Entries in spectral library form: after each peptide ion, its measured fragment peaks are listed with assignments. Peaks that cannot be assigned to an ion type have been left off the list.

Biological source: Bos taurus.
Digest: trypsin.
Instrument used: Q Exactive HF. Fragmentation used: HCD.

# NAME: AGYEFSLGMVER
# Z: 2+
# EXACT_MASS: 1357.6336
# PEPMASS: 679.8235
120.081: 31 [Imm-F]
136.076: 95 [Imm-Y]
158.092: 31 [y1-NH3]
175.119: 97 [y1]
292.130: 24 [b3]
591.290: 77 [y5]
704.369: 38 [y6]
791.405: 100 [y7]
938.474: 94 [y8]
1067.514: 46 [y9]
Posterior probability: 99%

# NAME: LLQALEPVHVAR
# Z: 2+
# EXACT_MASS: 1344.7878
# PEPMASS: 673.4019
110.071: 42 [Imm-H]
175.119: 39 [y1]
199.180: 35 [a2]
200.104: 13 [int QA]
227.175: 17 [b2]
242.152: 15 [int LQ]
313.189: 14 [int LQA]
355.236: 21 [b3]
426.270: 12 [b4]
551.310: 18 [y10-H2O++]
678.403: 100 [y6]
807.447: 49 [y7]
920.530: 51 [y8]
991.567: 57 [y9]
1102.591: 13 [y10-NH3]
1119.622: 33 [y10]
Posterior probability: 99%